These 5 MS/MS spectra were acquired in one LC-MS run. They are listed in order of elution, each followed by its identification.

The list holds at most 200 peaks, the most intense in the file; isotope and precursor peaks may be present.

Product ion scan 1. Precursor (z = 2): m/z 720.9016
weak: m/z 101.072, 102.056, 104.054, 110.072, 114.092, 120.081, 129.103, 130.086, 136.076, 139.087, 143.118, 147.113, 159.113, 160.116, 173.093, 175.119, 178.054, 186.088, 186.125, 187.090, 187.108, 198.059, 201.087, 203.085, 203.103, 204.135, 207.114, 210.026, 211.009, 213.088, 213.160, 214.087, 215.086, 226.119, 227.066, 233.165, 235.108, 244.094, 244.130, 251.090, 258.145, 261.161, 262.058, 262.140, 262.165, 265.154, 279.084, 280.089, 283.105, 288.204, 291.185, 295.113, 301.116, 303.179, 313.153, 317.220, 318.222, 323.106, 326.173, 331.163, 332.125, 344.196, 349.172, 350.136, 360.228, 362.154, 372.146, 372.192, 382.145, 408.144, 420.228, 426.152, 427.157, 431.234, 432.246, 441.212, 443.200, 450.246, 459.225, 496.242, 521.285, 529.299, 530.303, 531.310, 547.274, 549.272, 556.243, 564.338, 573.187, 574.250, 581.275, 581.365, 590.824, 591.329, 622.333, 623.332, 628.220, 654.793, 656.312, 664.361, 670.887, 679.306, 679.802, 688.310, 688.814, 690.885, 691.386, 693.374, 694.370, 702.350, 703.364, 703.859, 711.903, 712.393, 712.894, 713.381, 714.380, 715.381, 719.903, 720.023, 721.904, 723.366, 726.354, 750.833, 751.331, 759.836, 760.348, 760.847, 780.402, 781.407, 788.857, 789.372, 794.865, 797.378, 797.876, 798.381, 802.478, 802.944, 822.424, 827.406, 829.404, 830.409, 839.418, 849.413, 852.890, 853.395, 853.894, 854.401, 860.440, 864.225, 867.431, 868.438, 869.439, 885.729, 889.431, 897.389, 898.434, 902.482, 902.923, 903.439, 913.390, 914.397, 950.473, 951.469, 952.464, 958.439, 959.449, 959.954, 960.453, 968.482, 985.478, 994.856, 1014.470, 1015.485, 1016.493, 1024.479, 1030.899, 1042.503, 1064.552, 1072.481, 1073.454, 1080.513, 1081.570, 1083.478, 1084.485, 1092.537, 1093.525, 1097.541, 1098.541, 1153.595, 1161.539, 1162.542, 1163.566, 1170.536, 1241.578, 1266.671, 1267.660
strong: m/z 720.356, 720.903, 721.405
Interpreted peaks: parent++ at 720.90, parent++ isotope at 721.41, immonium F at 120.08, parent-NH3++ at 712.39, y1 at 175.12, parent++ 2nd isotope at 721.90, y7-H2O at 950.47, b2 at 261.16, y5-NH3 at 693.37, parent-NH3++ isotope at 712.89, immonium H at 110.07, y4 at 581.37, y7-H2O isotope at 951.47, parent-H2O++ at 711.90, a2 at 233.17, b3 at 360.23, y9++ at 590.82, y8-NH3 at 1064.55, y8 at 1081.57, y6++ at 420.23, y7 at 968.48, b9 at 1153.60, b10 at 1266.67, y10++ at 664.36, immonium E at 102.06, y2 at 288.20, y4-NH3 at 564.34, y7-H2O 2nd isotope at 952.46, y6-NH3 at 822.42, b7 at 860.44, b2 isotope at 262.17, y9++ isotope at 591.33, b6-H2O at 713.38
Ranking:
1. LFVLEEEHRIR	0.99
Error: +0.1 ppm; Share of listed intensity explained: 43%; Cleavages seen: 8 of 10; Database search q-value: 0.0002; Residues whose order the peaks leave open: H8-R9
Likely co-fragmented peptide: M[+15.9949]MFM[+15.9949]SSATAFQR/2 at m/z 720.31, with b2 at 279.08, y2 at 303.18, b3 at 426.15, y3 at 450.25, y4 at 521.29, b4 at 573.19, y5 at 622.33, y7 at 780.40, y8 at 867.43, y9 at 1014.47, y10 at 1161.54

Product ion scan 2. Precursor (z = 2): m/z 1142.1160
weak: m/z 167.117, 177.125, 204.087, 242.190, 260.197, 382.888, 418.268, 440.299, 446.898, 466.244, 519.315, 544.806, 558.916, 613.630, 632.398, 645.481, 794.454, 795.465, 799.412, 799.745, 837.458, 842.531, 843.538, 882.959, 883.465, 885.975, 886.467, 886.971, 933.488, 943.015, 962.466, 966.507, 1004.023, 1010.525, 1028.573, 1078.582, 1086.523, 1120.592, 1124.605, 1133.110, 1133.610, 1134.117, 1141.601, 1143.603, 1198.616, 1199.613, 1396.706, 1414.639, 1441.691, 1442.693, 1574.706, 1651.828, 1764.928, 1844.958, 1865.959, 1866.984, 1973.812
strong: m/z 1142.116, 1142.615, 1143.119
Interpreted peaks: parent++ isotope at 1142.62, parent++ at 1142.12, parent++ 2nd isotope at 1143.12, parent-H2O++ isotope at 1133.61, parent-H2O++ at 1133.11, parent-H2O++ 2nd isotope at 1134.12, b14 at 1441.69, y8 at 842.53, y5 at 519.32, b17 at 1764.93, b4 at 440.30, b14 isotope at 1442.69, y4 at 418.27, b18 at 1865.96, b9 at 1010.53, y6 at 632.40, y2 at 260.20, b7 at 794.45, b16 at 1651.83, y8 isotope at 843.54, b17++ at 882.96, b17++ isotope at 883.47, b18++ at 933.49, b7 isotope at 795.47
Ranking:
1. RAVLPQESEGSGTEPLITGTLK	0.90
Error: +2.5 ppm; Share of listed intensity explained: 89%; Cleavages seen: 8 of 21; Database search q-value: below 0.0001; Residues whose order the peaks leave open: R1-L4, P5-E7, S8-E9, G10-E14, P15-L16, G19-T20, L21-K22

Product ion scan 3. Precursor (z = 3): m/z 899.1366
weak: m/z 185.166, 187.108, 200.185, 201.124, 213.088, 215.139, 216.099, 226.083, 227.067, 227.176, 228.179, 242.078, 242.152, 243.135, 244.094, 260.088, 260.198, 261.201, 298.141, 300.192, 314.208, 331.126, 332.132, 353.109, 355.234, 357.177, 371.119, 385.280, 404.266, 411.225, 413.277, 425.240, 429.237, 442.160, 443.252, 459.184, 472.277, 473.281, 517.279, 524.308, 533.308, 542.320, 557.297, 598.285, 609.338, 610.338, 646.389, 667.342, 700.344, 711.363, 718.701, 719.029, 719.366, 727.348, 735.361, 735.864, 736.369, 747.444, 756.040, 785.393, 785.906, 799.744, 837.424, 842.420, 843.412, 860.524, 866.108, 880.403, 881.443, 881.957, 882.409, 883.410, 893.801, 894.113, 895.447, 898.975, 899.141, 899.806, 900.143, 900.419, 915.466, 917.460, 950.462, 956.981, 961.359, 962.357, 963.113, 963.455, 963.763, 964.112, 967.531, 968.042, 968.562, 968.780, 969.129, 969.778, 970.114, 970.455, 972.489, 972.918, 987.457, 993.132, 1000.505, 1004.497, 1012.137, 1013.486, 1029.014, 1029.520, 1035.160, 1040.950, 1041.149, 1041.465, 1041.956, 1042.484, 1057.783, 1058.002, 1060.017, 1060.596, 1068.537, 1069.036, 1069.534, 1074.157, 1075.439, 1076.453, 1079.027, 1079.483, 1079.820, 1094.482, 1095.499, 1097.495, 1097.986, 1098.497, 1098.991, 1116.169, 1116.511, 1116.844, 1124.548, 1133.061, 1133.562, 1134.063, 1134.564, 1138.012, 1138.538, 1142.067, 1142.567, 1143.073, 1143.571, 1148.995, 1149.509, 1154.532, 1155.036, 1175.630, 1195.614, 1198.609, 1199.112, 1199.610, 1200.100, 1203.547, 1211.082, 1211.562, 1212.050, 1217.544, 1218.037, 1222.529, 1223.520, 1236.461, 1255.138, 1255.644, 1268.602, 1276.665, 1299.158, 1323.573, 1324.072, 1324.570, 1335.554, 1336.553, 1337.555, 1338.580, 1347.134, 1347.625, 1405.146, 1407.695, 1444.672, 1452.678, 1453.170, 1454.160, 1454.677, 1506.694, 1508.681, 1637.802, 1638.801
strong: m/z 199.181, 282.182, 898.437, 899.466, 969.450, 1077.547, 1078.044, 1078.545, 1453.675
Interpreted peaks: y19++ at 1077.55, y19++ isotope at 1078.04, y19++ 2nd isotope at 1078.55, b3-H2O at 282.18, y20-H2O++ isotope at 1133.56, y20++ at 1142.07, y21++ isotope at 1199.11, y20++ isotope at 1142.57, y20-H2O++ at 1133.06, y21++ at 1198.61, b3 at 300.19, y19-H2O++ isotope at 1069.04, y19-H2O++ at 1068.54, y20++ 2nd isotope at 1143.07, y6 at 747.44, y9 at 1060.60, y7 at 860.52, y21++ 2nd isotope at 1199.61, y20-H2O++ 2nd isotope at 1134.06, b2 at 187.11, y18++ at 1029.01, a4 at 385.28, internal SIIE at 443.25, b4 at 413.28, y14 at 1637.80, y19-H2O++ 2nd isotope at 1069.53, y11 at 1276.67, internal PGSFK at 517.28, y20++ 3rd isotope at 1143.57, y14 isotope at 1638.80, y18++ isotope at 1029.52, y23+++ at 866.11, y12 at 1407.70, y17++ at 1000.51, internal SII at 314.21, y22++ isotope at 1255.64, y20-H2O++ 3rd isotope at 1134.56, y22++ at 1255.14, y10 at 1175.63, y5 at 646.39, y3 at 404.27, b5-H2O at 524.31, y4 at 533.31, b5 at 542.32, y16++ at 956.98
Ranking:
1. VSIIEPGSFKTEMTDAELTIERTK	0.99
Error: +3.5 ppm; Share of listed intensity explained: 37%; Cleavages seen: 18 of 23; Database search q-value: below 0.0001; Residues whose order the peaks leave open: F9-K10, T11-E12, A16-E17, R22-K24

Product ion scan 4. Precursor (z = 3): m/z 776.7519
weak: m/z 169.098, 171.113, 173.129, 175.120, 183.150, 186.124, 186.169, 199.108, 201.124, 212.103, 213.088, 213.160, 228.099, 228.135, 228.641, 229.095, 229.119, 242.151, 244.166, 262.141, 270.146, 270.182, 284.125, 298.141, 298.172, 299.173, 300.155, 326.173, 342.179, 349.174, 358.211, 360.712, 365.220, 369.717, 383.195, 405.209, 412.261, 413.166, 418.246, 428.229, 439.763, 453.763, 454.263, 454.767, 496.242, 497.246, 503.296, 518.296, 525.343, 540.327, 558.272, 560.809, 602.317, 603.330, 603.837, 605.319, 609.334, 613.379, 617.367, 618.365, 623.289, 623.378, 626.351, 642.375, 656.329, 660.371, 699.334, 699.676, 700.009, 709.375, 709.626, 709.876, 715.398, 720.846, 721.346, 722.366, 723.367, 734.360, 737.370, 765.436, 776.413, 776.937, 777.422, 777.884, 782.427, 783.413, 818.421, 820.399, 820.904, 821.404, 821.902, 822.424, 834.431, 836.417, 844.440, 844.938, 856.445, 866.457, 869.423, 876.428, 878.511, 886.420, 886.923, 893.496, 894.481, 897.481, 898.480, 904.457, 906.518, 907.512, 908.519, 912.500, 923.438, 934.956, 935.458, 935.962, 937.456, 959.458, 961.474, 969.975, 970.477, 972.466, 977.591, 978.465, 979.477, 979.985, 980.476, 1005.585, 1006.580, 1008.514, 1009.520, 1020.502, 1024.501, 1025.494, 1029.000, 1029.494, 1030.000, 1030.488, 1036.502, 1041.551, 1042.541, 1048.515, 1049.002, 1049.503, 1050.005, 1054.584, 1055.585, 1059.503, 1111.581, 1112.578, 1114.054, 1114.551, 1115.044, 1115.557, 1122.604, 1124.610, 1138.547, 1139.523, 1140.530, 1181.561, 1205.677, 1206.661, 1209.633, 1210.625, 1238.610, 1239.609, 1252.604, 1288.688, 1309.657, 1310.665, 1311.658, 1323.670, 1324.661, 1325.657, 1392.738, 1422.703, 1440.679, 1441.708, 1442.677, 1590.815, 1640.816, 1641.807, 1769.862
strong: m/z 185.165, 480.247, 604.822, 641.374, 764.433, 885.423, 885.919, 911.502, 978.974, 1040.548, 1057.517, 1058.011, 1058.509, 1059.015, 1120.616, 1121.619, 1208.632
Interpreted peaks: b11 at 1120.62, y10 at 1208.63, y7 at 911.50, b11 isotope at 1121.62, y8 at 1040.55, b6 at 641.37, y6 at 764.43, y10++ at 604.82, internal PPAVD at 480.25, y10 isotope at 1209.63, y5 at 617.37, b9 at 906.52, b10 at 1005.59, y4 at 518.30, y9 at 1111.58, y7 isotope at 912.50, y8 isotope at 1041.55, y11 at 1323.67, internal PAE at 298.14, y10++ isotope at 605.32, b9++ at 453.76, y3 at 405.21, y6 isotope at 765.44, b10 isotope at 1006.58, y15++ at 844.44, y15++ isotope at 844.94, b10++ at 503.30, y9 isotope at 1112.58, b14++ at 709.38, y1 at 175.12, b11++ at 560.81, internal PPAV at 365.22, b7++ at 369.72, b12++ at 609.33, internal PAVD at 383.20, internal DPA at 284.13, b6 isotope at 642.38, y7-H2O at 893.50, a6 at 613.38, b16++ at 856.45, y5 isotope at 618.37, y7-NH3 at 894.48, b8++ at 418.25, a10 at 977.59, b5 at 540.33, b9++ isotope at 454.26, internal DPAE at 413.17, b9++ 2nd isotope at 454.77, y14 at 1590.82, b7-H2O++ at 360.71, b14++ isotope at 709.88
Ranking:
1. VGRVQTPPAVDPAEFFVLTER	0.99
Error: +2.8 ppm; Share of listed intensity explained: 38%; Cleavages seen: 15 of 20; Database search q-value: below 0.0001; Residues whose order the peaks leave open: V1-Q5, T19-E20

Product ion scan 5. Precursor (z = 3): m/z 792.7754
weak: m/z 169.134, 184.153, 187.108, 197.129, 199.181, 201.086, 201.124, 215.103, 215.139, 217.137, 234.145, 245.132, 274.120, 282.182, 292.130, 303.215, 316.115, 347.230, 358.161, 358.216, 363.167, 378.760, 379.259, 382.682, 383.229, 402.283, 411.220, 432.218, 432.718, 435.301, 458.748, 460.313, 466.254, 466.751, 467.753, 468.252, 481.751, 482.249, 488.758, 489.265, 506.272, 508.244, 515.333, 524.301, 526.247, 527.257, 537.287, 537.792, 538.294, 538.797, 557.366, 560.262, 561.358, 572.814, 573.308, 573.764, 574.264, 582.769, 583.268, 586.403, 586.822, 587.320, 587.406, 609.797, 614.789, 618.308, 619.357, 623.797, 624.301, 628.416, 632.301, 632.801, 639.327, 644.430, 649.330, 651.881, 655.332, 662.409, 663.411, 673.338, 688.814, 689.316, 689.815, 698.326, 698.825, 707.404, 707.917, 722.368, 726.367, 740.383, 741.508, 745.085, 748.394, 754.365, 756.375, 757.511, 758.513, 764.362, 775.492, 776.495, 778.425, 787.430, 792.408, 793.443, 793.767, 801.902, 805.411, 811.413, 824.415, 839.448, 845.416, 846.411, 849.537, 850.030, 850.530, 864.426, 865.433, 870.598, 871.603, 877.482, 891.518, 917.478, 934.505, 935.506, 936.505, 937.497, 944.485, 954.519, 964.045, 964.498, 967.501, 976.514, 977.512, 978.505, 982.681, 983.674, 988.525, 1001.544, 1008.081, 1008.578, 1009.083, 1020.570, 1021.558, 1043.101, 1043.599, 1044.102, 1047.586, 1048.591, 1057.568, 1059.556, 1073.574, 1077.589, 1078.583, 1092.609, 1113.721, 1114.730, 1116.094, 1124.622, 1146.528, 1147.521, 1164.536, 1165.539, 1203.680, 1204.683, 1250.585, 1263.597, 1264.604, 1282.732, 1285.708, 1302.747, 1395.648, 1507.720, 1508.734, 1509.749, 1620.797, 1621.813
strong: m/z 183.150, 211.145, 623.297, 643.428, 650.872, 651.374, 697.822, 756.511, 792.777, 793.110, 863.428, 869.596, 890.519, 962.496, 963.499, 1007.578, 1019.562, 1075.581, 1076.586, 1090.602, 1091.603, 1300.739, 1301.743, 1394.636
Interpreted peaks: y6 at 643.43, y7 at 756.51, y8 at 869.60, parent+++ at 792.78, parent+++ isotope at 793.11, b12-H2O++ at 623.30, b13 at 1394.64, y18++ at 1007.58, b13++ at 697.82, parent+++ 2nd isotope at 793.44, b11-H2O++ at 573.76, y7 isotope at 757.51, b12 at 1263.60, y18++ isotope at 1008.08, y6 isotope at 644.43, b14 at 1507.72, y8 isotope at 870.60, y9 at 982.68, y19++ at 1043.10, b13 isotope at 1395.65, y19++ isotope at 1043.60, b3-H2O at 274.12, b14++ at 754.37, b13++ isotope at 698.33, y5 at 586.40, b12++ at 632.30, b12-H2O++ isotope at 623.80, y7++ at 378.76, b12 isotope at 1264.60, y15++ at 849.54, b14 isotope at 1508.73, b13-H2O++ at 688.81, y10 at 1113.72, y8++ at 435.30, b11++ at 582.77, b11-H2O++ isotope at 574.26, b12++ isotope at 632.80, b11-H2O at 1146.53, b11 at 1164.54, b15 at 1620.80, y3 at 402.28, b4 at 363.17, y18++ 2nd isotope at 1008.58, b11++ isotope at 583.27, b13++ 2nd isotope at 698.83, b14 2nd isotope at 1509.75, y10++ at 557.37, b15 isotope at 1621.81, b13-H2O++ isotope at 689.32, b3 at 292.13, y5 isotope at 587.41, y10 isotope at 1114.73, y19++ 2nd isotope at 1044.10, y7 2nd isotope at 758.51, b15-H2O++ at 801.90, y8 2nd isotope at 871.60, b11 isotope at 1165.54, y18++ 3rd isotope at 1009.08, b13-H2O++ 2nd isotope at 689.82, b12-H2O++ 2nd isotope at 624.30, internal MII at 358.22, y2 at 303.22, y7++ isotope at 379.26
Ranking:
1. GSFASNDIRESVMIIIGALVRK	0.99
Error: +2.0 ppm; Share of listed intensity explained: 38%; Cleavages seen: 12 of 21; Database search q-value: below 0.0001; Residues whose order the peaks leave open: G1-F3, S5-D7, I8-S11, A18-L19, R21-K22
Likely co-fragmented peptide: VPTAHLEDVLPLAEDITTILSK/3 at m/z 792.44, with b2 at 197.13, y2 at 234.15, y3 at 347.23, y4 at 460.31, b5 at 506.27, y5 at 561.36, b6 at 619.36, y6 at 662.41, y7 at 775.49, b8 at 863.43, y8 at 890.52, b9 at 962.50, y9 at 1019.56, b10 at 1075.58, y10 at 1090.60, y11 at 1203.68, y12 at 1300.74

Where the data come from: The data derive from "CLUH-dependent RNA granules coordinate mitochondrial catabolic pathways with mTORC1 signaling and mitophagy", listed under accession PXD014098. Species: Mus musculus. Conditions of this sample: material: primary hepatocytes; genotype: liver-specific Cluh knockout. Protease used: trypsin. Acquisition details: instrument Q Exactive, fragmentation HCD.